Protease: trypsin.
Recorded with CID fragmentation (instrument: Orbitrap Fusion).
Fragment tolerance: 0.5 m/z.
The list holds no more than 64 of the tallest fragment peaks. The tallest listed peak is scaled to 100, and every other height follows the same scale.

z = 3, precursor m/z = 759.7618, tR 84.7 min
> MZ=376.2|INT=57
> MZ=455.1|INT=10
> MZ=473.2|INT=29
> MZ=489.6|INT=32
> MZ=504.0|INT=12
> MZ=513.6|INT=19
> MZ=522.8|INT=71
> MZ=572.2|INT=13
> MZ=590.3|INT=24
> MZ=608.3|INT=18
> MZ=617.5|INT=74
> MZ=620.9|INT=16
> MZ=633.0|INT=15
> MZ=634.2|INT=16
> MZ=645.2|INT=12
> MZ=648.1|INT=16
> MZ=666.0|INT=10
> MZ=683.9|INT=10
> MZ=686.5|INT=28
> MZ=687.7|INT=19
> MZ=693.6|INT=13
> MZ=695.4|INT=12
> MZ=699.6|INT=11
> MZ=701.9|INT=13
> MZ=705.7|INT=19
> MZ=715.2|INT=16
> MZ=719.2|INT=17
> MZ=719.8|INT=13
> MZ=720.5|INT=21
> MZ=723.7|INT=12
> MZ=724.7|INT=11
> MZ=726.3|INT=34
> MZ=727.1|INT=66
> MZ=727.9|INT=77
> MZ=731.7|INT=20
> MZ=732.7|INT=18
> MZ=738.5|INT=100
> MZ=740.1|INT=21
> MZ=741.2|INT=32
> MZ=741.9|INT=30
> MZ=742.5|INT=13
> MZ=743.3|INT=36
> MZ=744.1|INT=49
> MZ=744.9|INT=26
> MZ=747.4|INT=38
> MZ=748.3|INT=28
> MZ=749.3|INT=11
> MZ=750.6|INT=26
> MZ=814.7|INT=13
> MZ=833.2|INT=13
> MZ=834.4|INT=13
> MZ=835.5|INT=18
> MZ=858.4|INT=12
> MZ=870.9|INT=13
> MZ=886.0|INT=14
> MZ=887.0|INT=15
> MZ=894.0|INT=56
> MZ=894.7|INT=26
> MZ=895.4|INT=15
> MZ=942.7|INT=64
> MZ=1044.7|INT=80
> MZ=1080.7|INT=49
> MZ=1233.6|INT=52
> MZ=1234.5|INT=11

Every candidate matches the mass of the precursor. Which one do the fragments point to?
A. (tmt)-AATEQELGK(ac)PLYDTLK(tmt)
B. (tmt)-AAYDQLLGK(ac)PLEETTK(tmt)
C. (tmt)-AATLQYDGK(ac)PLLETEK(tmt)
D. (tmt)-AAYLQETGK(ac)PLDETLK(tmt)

Choice D ((tmt)-AAYLQETGK(ac)PLDETLK(tmt)). Matched b and y ions per candidate: 6 for A, 4 for B, 4 for C and 14 for D.

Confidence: 99%
Peak labels: 376.2 = y1 | 522.8 = y7 2+ | 590.3 = y3 | 608.3 = y8 2+ or b9-H2O 2+ | 617.5 = b9 2+ | 666.0 = b10 2+ | 834.4 = y5 | 835.5 = b13-H2O 2+ | 886.0 = b14-H2O 2+ | 895.4 = b14 2+ | 1044.7 = y7 | 1233.6 = b9 | 1234.5 = b9 M+1